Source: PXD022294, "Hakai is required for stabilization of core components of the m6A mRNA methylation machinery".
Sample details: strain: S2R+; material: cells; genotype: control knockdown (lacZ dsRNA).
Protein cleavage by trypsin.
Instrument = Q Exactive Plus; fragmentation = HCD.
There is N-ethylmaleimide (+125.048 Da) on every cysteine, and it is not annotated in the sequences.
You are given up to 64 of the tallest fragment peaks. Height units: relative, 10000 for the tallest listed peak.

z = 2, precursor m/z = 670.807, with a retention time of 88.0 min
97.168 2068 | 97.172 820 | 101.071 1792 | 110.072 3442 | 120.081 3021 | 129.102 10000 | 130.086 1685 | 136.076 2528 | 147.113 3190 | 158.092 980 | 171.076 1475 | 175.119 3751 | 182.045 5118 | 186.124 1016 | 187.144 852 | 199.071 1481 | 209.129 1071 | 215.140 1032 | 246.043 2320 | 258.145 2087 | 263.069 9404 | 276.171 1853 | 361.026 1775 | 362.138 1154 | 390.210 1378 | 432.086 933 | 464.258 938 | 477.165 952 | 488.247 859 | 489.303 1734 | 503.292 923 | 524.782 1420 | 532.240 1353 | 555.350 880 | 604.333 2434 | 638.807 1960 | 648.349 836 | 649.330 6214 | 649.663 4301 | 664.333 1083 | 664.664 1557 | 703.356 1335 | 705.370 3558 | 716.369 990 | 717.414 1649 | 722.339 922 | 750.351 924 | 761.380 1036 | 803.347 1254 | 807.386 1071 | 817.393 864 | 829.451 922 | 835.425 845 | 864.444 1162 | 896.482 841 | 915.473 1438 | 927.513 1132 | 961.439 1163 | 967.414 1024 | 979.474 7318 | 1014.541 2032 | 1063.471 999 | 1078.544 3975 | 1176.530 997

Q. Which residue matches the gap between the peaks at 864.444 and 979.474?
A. Difference 115.030, in line with aspartate (D) (residue mass 115.027).

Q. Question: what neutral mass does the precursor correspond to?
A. Multiplying (m/z − 1.00728) by 2 gives a neutral mass of 1339.599 Da.

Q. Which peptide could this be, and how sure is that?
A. DM(+15.99)VDM(+15.99)IDTLQK
Probability correct: 99%

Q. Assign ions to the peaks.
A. 101.071: Q immonium; 129.102: y1-H2O; 130.086: y1-NH3; 147.113: y1; 199.071: b2-CH4SO; 258.145: y2-NH3; 263.069: b2; 362.138: b3; 477.165: b4; 489.303: y4; 604.333: y5; 638.807: parent-CH4SO²⁺; 717.414: y6; 864.444: y7; 915.473: y8-CH4SO; 979.474: y8; 1014.541: y9-CH4SO; 1078.544: y9
Likely co-fragmented peptide: RQGEAQFSQAM(+15.99)EEISQR (3+), giving 175.119: y1; 390.210: y3; 503.292: y4; 761.380: y6; 817.393: b7